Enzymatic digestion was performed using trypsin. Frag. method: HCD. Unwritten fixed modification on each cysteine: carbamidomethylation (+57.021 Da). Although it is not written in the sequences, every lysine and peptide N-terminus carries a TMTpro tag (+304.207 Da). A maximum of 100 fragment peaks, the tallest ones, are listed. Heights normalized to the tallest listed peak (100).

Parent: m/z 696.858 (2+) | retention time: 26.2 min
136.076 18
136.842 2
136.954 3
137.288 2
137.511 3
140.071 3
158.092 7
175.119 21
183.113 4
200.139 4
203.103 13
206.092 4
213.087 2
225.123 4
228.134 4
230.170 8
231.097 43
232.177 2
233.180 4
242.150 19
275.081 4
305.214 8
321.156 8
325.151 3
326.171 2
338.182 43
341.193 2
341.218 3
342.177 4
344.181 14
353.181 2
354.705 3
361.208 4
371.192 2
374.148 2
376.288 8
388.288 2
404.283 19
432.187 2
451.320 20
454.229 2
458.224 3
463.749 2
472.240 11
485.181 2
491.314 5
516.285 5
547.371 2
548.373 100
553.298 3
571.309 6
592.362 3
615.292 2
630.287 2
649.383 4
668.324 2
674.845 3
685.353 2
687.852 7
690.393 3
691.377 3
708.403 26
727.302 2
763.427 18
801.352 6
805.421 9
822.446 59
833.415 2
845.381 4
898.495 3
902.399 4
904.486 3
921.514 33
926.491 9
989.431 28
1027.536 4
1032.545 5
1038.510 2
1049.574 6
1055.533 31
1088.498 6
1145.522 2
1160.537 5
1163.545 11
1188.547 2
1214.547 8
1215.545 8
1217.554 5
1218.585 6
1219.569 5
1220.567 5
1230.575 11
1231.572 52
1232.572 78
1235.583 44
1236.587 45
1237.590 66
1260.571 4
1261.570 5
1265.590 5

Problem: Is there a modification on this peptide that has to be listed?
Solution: The answer is no.

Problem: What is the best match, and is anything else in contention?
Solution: VSTGNYEYR (99%)

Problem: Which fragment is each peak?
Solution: y1 175.119 | y2 338.182 | y4 630.287 | y6 801.352 | y7 902.399 | y8 989.431 | b1 404.283 | b2 491.314 | b3 592.362 | b4 649.383 | b5 763.427 | b6 926.491 | b7 1055.533 | b8 1218.585 | y1-NH3 158.092 | y2-NH3 321.156 | y5-NH3 727.302 | b7-NH3 1038.510 | a1 376.288 | a6 898.495 | a7 1027.536 | precursor-H2O²⁺ 687.852 | imm. Y 136.076 | whole tag 305.214

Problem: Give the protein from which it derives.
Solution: PRKCA-binding protein (Pick1, Q62083), residues 287 to 295; it is shared, with other genes numbering 1.

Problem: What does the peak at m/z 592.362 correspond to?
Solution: Ion b3 is the peak at m/z 592.362: the first 3 residues (VST), charge 1+.